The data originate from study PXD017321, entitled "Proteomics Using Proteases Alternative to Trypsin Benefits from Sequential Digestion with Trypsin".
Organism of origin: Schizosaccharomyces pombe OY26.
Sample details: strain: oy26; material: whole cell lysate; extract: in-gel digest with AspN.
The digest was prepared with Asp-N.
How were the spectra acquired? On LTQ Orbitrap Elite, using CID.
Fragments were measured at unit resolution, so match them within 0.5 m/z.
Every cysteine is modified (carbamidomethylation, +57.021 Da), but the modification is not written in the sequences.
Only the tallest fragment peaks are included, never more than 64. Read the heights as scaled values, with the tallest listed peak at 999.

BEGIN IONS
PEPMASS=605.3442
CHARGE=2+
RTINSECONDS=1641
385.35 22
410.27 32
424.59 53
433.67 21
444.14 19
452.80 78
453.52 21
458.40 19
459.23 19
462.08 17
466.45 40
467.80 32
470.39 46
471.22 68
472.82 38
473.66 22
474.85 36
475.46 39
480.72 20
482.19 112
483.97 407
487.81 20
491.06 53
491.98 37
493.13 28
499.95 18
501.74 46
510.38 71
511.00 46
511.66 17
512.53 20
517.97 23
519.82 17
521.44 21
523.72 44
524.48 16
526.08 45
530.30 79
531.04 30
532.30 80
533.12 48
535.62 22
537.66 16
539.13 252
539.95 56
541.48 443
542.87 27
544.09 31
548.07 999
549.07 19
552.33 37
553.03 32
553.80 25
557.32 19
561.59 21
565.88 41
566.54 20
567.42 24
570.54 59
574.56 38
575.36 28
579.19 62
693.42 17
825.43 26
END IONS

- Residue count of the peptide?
  10 residues in total.

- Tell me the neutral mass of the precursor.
  Multiplying (m/z − 1.00728) by 2 gives a neutral mass of 1208.674 Da.

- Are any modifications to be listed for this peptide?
  No.

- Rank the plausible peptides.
  DLRVRGQHTK [secure, 99%]

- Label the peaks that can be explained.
  482.19 -> y8-H2O++ or b8++, 483.97 -> b4+, 539.13 -> y9-H2O++, 548.07 -> y9++, 552.33 -> y5-H2O+

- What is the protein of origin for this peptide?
  Small ribosomal subunit protein uS13A (rps1801, P0CT66), residues 128 to 137.

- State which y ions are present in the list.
  y9.